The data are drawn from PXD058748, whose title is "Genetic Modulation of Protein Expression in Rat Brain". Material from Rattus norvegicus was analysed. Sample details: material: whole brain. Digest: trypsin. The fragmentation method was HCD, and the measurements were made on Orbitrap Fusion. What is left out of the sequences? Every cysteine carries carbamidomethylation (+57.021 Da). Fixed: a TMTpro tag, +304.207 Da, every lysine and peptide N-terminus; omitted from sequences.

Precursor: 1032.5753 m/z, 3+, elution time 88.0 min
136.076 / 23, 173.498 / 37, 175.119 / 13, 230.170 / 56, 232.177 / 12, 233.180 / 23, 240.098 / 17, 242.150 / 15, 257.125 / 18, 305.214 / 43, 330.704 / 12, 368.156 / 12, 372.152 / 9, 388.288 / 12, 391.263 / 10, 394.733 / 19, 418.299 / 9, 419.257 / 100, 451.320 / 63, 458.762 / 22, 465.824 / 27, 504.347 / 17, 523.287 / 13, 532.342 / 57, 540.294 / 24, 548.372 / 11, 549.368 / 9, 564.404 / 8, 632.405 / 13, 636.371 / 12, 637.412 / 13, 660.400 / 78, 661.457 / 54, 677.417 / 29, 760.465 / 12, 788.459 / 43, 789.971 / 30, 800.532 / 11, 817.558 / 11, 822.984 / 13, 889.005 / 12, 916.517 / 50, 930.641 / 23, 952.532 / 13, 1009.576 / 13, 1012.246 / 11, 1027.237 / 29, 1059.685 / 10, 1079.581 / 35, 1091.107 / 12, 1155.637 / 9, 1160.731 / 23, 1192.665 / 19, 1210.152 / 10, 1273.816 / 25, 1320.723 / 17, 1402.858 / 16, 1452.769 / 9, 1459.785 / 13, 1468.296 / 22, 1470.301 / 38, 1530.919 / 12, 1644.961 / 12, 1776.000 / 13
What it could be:
* NLQQQYLQMNQEITELRPLK 99%
Mods: only the fixed ones
Chemical formula: C124[13C]14H229N33[15N]4O40S
Precursor mass error: -1.7 ppm
Share of listed intensity explained: 63%
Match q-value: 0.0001
Peak assignments: 136.076 [imm Y], 242.150 [int(LQ)], 257.125 [int(QQ)], 305.214 [tag ion], 372.152 [int(NQE)], 391.263 [a1], 419.257 [b1], 451.320 [y1], 465.824 [y5 2+], 504.347 [a2], 532.342 [b2], 564.404 [y2], 632.405 [a3], 637.412 [y8 2+], 660.400 [b3], 661.457 [y3], 760.465 [a4], 788.459 [b4], 800.532 [y4-NH3], 817.558 [y4], 822.984 [y11 2+], 916.517 [b5], 930.641 [y5], 952.532 [y13 2+], 1059.685 [y6], 1079.581 [b6], 1160.731 [y7], 1192.665 [b7], 1210.152 [y17-NH3 2+], 1273.816 [y8], 1320.723 [b8], 1402.858 [y9], 1530.919 [y10], 1644.961 [y11], 1776.000 [y12]